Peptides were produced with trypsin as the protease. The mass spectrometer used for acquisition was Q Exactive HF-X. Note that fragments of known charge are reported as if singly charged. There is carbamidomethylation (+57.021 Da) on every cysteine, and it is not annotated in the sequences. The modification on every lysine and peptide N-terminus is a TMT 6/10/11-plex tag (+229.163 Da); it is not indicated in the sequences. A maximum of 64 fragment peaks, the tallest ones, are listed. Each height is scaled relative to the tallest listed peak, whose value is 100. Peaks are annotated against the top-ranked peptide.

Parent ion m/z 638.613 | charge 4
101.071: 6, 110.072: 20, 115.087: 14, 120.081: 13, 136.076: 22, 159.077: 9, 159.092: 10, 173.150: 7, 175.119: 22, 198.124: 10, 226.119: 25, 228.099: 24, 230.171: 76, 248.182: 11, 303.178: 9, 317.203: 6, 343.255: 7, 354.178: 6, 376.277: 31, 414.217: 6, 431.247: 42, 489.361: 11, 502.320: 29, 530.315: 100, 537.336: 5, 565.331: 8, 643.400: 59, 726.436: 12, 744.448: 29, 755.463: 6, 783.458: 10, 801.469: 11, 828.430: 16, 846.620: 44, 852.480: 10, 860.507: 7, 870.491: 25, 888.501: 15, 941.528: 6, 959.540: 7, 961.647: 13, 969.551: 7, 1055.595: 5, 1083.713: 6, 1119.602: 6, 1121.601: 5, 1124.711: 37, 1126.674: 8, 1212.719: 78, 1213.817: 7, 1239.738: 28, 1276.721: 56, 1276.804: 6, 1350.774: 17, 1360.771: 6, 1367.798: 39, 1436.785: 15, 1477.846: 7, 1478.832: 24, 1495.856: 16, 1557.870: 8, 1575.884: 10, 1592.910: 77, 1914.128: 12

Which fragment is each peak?
376.28	y1
489.36	y2
846.62	y3
961.65	y4
1124.71	y5
1239.74	y6
1367.80	y7
1495.86	y8
1592.91	y9
317.20	b1
431.25	b2
530.32	b3
643.40	b4
744.45	b5
801.47	b6
888.50	b7
959.54	b8
1350.77	y7-NH3
1477.85	y8-H2O
1478.83	y8-NH3
1575.88	y9-NH3
414.22	b2-NH3
726.44	b5-H2O
783.46	b6-H2O
870.49	b7-H2O
941.53	b8-H2O
502.32	a3
860.51	a7
159.08	int. TG
198.12	int. PQ-CO
226.12	int. PQ
354.18	int. PQQ
101.07	Q immonium
136.08	Y immonium
230.17	intact tag

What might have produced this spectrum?
SNVLTGSAPQQDYDKLK [0.99]

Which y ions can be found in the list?
y1, y2, y3, y4, y5, y6, y7, y8 and y9.

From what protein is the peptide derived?
Zinc finger protein 532 (ZNF532, Q9HCE3), residues 161 to 177.